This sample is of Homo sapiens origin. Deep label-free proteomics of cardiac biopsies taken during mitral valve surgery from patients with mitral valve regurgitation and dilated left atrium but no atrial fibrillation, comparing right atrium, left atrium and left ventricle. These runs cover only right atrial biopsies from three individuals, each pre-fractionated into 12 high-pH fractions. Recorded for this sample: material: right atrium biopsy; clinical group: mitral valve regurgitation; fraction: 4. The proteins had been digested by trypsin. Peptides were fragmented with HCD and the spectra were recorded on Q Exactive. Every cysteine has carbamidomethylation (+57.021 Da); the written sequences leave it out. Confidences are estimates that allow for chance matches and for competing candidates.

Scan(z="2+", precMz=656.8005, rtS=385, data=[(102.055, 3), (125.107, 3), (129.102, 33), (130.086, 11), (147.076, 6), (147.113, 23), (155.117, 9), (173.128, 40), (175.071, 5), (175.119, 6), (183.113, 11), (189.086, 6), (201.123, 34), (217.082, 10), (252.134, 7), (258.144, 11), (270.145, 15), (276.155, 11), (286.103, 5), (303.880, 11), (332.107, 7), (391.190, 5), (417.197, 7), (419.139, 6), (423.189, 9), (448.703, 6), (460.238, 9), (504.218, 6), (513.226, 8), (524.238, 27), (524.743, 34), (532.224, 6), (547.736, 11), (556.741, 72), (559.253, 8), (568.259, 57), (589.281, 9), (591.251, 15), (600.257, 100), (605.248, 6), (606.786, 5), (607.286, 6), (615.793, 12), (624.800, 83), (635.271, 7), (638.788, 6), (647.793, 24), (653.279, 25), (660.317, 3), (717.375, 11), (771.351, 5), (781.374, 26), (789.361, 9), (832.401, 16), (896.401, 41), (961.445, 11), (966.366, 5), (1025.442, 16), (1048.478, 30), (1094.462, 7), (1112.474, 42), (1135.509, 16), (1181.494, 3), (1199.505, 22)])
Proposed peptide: LSSEDKETM[Oxidation]EK (prob. 99%)
Chemical formula: C52H89N13O24S; Calculated mass: 1311.5864 Da; Mass error: +0.0 ppm; Cleavages seen: 10 of 10; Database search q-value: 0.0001; Protein match: Endoplasmic reticulum chaperone BiP (HSPA5, P11021); Species: Homo sapiens; Measured neutral mass: 1311.586 Da; Residues the ladder does not order: none
Labelled peaks: imm(E) at 102.06 | y1-18 at 129.10 | y1-17 at 130.09 | internal SS-28 at 147.08 | y1 at 147.11 | a2 at 173.13 | internal SS at 175.07 | b2-18 at 183.11 | internal SE-28 at 189.09 | b2 at 201.12 | internal SE at 217.08 | y2-18 at 258.14 | b3-18 at 270.15 | y2 at 276.16 | internal SED at 332.11 | y6(2+) at 391.19 | b4 at 417.20 | internal SSED at 419.14 | y3 at 423.19 | y7(2+) at 448.70 | y4-64 at 460.24 | y8-18(2+) at 504.22 | y8(2+) at 513.23 | y4 at 524.24 | y9-64(2+) at 524.74 | b5 at 532.22 | y9-18(2+) at 547.74 | y9(2+) at 556.74 | y10-64(2+) at 568.26 | y5-64 at 589.28 | y10-18(2+) at 591.25 | y10(2+) at 600.26 | prec-64(2+) at 624.80 | y5-18 at 635.27 | prec-18(2+) at 647.79 | y5 at 653.28 | b6 at 660.32 | y6-64 at 717.38 | b7-18 at 771.35 | y6 at 781.37 | b7 at 789.36 | y7-64 at 832.40 | y7 at 896.40 | y8-64 at 961.45 | y8 at 1025.44 | y9-64 at 1048.48 | y9-18 at 1094.46 | y9 at 1112.47 | y10-64 at 1135.51 | y10-18 at 1181.49 | y10 at 1199.51